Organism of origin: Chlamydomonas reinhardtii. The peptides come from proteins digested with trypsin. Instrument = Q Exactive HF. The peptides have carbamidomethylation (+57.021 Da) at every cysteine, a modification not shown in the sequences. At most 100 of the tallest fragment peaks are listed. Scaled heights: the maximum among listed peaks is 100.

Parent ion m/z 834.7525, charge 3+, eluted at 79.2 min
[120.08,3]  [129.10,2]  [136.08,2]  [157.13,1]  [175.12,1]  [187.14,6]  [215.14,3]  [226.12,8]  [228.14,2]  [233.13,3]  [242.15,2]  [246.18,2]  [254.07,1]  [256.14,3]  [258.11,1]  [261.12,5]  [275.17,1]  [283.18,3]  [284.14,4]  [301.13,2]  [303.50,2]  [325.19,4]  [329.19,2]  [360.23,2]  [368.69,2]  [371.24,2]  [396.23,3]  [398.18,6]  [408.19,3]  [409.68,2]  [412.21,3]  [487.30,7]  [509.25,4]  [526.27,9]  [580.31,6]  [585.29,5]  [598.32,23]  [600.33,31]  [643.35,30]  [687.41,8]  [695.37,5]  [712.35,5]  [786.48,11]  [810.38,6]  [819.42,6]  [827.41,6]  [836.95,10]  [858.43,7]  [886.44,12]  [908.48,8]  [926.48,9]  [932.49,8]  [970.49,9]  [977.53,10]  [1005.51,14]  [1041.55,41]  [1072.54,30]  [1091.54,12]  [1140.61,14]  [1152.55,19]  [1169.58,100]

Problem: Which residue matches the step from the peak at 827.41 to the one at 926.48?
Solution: The step is 99.07; valine (V) has residue mass 99.07 and matches it.

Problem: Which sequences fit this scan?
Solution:
#1 TLNPGKESVPYFPWNEPWNKV (99%)

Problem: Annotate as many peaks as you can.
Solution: 1169.58: y9 | 1072.54: y8 | 643.35: y5 | 598.32: internal PGKESV | 1152.55: y9-NH3 | 886.44: y7 | 926.48: b9 | 908.48: b9-H2O | 827.41: b8 | 398.18: internal PWN | 187.14: a2 | 585.29: y9^2 | 261.12: internal PY | 284.14: internal PW | 325.19: internal LNP | 408.19: internal PYF | 283.18: internal PGK | 233.13: internal PY-CO | 120.08: immonium F | 215.14: b2 | 256.14: internal PW-CO | 360.23: y3 | 246.18: y2 | 329.19: b3 | 228.14: internal LN | 136.08: immonium Y | 301.13: internal WN

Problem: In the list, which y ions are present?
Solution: y2, y3, y5, y7, y8 and y9.

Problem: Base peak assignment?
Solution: m/z 1169.58 is due to y9, that is, the last 9 residues (PWNEPWNKV), charge 1+.

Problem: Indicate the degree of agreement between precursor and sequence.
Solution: The theoretical value, m/z 834.7533, yields a relative error of -0.9 ppm.

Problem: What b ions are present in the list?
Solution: b2, b3, b8 and b9.